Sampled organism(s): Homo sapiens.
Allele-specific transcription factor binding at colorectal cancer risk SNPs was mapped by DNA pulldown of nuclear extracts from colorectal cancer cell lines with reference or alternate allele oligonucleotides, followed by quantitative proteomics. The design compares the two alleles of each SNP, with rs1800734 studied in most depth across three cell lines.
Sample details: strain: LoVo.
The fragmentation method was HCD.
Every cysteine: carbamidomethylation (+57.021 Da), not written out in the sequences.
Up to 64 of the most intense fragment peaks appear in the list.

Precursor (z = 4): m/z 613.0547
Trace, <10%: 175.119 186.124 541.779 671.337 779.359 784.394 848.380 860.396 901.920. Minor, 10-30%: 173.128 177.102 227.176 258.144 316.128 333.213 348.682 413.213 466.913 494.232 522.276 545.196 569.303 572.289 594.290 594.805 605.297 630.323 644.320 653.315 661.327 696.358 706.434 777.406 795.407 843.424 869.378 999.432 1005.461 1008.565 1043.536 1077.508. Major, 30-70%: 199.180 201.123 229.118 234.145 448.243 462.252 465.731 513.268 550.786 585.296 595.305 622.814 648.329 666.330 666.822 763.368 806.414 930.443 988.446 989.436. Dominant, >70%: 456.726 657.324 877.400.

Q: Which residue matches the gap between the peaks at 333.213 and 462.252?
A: For a gap of 129.039, the match is glutamate (E), with residue mass 129.043.

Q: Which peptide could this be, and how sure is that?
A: RGPHFTFSLGSGSLQNDWEVSK
Confidence: high, 99%

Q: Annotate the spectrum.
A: internal-SL-CO = 173.13; internal-SL = 201.12; internal-EV = 229.12; y2 = 234.15; internal-SLG = 258.14; internal-WE = 316.13; y3 = 333.21; b6²⁺ = 348.68; b7-H2O²⁺ = 413.21; b4 = 448.24; b8-H2O²⁺ = 456.73; y4 = 462.25; b8²⁺ = 465.73; y8-H2O²⁺ = 494.23; b9-H2O²⁺ = 513.27; b9²⁺ = 522.28; b10-H2O²⁺ = 541.78; internal-NDWE = 545.20; b10²⁺ = 550.79; b11-H2O²⁺ = 585.30; b11²⁺ = 594.29; b5 = 595.31; b12²⁺ = 622.81; y5-H2O = 630.32; y5 = 648.33; b13-H2O²⁺ = 657.32; b13²⁺ = 666.33; b6 = 696.36; y6 = 763.37; b7 = 843.42; y7 = 877.40; b8 = 930.44; y8-NH3 = 988.45; y8 = 1005.46; b9 = 1043.54

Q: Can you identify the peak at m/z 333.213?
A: m/z: 333.213 | Ion: y3 | Description: the last 3 residues (VSK), charge 1+

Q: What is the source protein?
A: Cadherin-17 (CDH17, Q12864), residues 699 to 720.

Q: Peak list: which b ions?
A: b4, b5, b6, b7, b8, b9, b10, b11, b12 and b13.